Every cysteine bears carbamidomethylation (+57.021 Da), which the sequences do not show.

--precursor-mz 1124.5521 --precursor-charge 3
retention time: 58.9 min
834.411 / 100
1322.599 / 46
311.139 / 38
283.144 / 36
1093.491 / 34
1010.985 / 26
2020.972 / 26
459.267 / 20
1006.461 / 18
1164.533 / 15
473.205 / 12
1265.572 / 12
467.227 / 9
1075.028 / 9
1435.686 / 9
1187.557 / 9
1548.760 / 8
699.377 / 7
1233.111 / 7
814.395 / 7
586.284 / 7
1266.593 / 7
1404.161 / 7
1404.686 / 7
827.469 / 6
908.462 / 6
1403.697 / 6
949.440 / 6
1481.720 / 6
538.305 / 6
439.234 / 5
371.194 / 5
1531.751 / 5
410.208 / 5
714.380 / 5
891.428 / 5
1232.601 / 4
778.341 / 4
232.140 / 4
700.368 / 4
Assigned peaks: nothing assigned
Call: unidentified
Neutral mass: 3370.634 Da

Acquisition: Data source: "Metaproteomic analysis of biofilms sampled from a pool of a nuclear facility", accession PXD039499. Sample conditions: organism: biofilm bacterial community (Sphingomonas, Caulobacter, Acidovorax); material: biofilm scraped from pool wall; setting: storage pool for radioactive materials in a nuclear facility. Enzyme: trypsin. The data come from Q Exactive HF.